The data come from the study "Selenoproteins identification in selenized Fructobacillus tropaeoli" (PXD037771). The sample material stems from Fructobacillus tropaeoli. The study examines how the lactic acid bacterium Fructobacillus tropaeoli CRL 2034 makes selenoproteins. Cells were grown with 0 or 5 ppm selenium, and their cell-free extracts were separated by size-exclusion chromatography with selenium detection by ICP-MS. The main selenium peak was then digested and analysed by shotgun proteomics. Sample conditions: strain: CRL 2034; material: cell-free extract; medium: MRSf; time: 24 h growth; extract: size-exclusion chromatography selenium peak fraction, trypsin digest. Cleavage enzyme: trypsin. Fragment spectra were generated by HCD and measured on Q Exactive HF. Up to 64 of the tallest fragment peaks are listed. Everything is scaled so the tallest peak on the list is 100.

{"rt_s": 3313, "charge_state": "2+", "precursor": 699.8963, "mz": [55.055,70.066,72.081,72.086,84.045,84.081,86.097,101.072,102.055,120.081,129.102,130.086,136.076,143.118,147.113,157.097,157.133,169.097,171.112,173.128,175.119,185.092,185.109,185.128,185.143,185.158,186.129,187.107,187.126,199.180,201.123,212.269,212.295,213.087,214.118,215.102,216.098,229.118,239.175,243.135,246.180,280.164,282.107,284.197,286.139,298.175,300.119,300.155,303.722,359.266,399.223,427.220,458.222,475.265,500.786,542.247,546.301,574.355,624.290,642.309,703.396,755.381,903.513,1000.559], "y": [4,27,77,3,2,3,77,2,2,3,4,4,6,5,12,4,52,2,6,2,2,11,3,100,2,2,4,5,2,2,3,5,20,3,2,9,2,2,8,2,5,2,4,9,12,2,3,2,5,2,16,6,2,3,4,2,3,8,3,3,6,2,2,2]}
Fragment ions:
  147.113 y1 +K
  246.180 y2 +V
  359.266 y3 +I
  574.355 y5 +SQ
  703.396 y6 +E
  903.513 y8 +SI
  1000.559 y9 +P
  500.786 y9²⁺
  185.128 b2 +LA
  284.197 b3 +V
  399.223 b4 +D
  129.102 y1-H2O
  130.086 y1-NH3
  157.133 a2
  143.118 internal AV-CO
  157.097 internal PS-CO
  171.112 internal AV
  173.128 internal SI-CO
  185.092 internal PS
  187.107 internal VD-CO
  201.123 internal SI
  213.087 internal DP
  215.102 internal VD
  216.098 internal SQ
  243.135 internal IE
  280.164 internal PSI-H2O
  282.107 internal DPS-H2O
  286.139 internal AVD
  298.175 internal PSI
  300.119 internal DPS
  427.220 internal PSIE
  458.222 internal IESQ
  642.309 internal PSIESQ
  70.066 Imm-P
  72.081 Imm-V
  84.045 Imm-E-H2O
  84.081 Imm-K-NH3
  86.097 Imm-L/I
  101.072 Imm-Q
  102.055 Imm-E
Interpretation: LAVDPSIESQIVK
Conf.: 0.99
Modifications: none; Chemical formula: C62H107N15O21; Theoretical neutral mass: 1397.7766 Da; Bonds covered: 9 of 12; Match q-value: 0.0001; Protein: DUF1542 domain-containing protein (FTRO_0010680, A0A3F3GW66); Protein positions: 216-228; Residues the ladder does not order: L1-A2, S6-I7, S9-Q10